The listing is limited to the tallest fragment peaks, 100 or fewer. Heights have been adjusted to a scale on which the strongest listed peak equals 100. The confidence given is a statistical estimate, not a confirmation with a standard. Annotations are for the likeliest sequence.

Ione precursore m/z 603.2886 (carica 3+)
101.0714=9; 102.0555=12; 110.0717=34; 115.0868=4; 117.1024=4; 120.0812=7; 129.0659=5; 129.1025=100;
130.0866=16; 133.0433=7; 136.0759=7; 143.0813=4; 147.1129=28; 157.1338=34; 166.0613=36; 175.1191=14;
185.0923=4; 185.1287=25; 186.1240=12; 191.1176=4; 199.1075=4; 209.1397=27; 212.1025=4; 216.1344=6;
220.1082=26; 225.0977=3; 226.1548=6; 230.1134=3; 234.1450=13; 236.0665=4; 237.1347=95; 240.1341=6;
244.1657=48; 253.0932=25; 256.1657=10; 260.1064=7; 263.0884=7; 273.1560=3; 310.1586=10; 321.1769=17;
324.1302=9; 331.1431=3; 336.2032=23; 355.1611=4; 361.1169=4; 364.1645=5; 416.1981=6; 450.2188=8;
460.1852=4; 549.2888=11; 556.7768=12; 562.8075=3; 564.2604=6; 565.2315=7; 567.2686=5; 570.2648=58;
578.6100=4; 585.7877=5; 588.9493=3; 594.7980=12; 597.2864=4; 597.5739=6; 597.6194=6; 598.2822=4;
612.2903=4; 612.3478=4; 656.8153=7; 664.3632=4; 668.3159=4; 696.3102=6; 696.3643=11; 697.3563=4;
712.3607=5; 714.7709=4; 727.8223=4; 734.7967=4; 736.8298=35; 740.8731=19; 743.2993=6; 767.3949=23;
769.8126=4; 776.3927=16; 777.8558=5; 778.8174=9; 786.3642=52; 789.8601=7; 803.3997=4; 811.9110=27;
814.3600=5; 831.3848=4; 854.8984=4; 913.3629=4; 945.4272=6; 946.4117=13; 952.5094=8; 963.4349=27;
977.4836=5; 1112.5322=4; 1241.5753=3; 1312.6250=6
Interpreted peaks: y1 = 147.1129, y2 = 234.1450, y3 = 321.1769, y4 = 450.2188, y5 = 549.2888, y6 = 696.3643, y7 = 767.3949, y9 = 952.5094, y10 = 1112.5322, y10(2+) = 556.7768, y11 = 1241.5753, y12 = 1312.6250, y12(2+) = 656.8153, y13(2+) = 736.8298, y14(2+) = 786.3642, y15(2+) = 854.8984, y15(3+) = 570.2648, b2 = 237.1347, b3 = 336.2032, b5 = 567.2686, b6 = 696.3102, b8 = 913.3629, b15(2+) = 831.3848, y1-H2O = 129.1025, y1-NH3 = 130.0866, y2-H2O = 216.1344, y11-H2O(2+) = 612.2903, y13-H2O(2+) = 727.8223, y14-NH3(2+) = 777.8558, a2 = 209.1397, a6 = 668.3159, precursor-H2O(3+) = 597.2864, precursor-NH3(3+) = 597.6194, internal-VC[Carbamidomethyl]A = 331.1431, internal-C[Carbamidomethyl]AE = 361.1169, internal-VC[Carbamidomethyl]AE = 460.1852, Imm-E = 102.0555, Imm-H = 110.0717, Imm-F = 120.0812, Imm-C(cam) = 133.0433
Best candidate: VHVC[Carbamidomethyl]AEC[Carbamidomethyl]GKAFVESSK (prob. 99%)
PTMs: carbamidomethylation on C4 and carbamidomethylation on C7
Mass error: +2.6 ppm
Share of listed intensity explained: 54%
Backbone bonds with an ion: 15 of 15
Neutral mass: 1806.844 Da

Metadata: Organism(s): Homo sapiens. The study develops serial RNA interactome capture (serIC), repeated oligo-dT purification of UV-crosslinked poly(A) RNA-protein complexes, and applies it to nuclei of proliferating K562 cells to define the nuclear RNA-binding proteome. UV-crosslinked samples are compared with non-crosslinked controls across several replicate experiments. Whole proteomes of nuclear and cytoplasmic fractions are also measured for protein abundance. Conditions of this sample: strain: K562; material: cytoplasmic fraction; extract: total protein; method: nanoLC-MS/MS Q Exactive Plus, data-dependent. Proteolytic enzyme: trypsin. Method used for fragmentation: HCD.